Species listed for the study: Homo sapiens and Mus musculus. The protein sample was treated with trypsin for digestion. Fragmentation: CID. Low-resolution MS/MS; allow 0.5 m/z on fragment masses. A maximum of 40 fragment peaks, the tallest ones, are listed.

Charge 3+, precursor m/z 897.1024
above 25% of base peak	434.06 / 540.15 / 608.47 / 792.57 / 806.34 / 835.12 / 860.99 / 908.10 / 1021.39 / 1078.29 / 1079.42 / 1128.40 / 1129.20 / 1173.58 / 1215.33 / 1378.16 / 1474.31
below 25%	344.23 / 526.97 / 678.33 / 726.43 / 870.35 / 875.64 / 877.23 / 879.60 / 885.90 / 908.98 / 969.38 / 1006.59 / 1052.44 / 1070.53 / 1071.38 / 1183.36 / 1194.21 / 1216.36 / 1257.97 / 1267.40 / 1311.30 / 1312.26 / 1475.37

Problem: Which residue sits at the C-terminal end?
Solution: R, that is, arginine.

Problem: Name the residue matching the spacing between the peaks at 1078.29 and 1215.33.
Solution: The gap comes to 137.04. The residue that fits is histidine (H), residue mass 137.06.

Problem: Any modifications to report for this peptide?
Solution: Yes. To report: a TMT 6/10/11-plex tag on the N-terminus.

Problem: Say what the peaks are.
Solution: 344.23: b1, 434.06: y3, 540.15: b3, 608.47: y10++, 678.33: y5, 726.43: b4, 806.34: b11++, 835.12: b12++, 860.99: y14++, 908.10: y7, 908.98: y7 13C, 969.38: b6, 1006.59: b15++, 1021.39: y8, 1052.44: b7-H2O, 1070.53: b7, 1071.38: b7 13C, 1078.29: y9, 1079.42: y9 13C, 1128.40: b17++, 1173.58: y19++, 1183.36: b8, 1194.21: b18++, 1215.33: y10, 1216.36: y10 13C, 1257.97: b19++, 1311.30: b9, 1312.26: b9 13C

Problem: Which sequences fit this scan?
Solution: [TMT6plex]-NPVWNETLQYHGITEEDMQR
Confidence in the match: near certain, 99%

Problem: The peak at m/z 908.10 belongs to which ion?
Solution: m/z 908.10 is identified as y7, representing the last 7 residues (TEEDMQR), charge 1+.

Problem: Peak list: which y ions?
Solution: y3, y5, y7, y8, y9, y10, y14 and y19.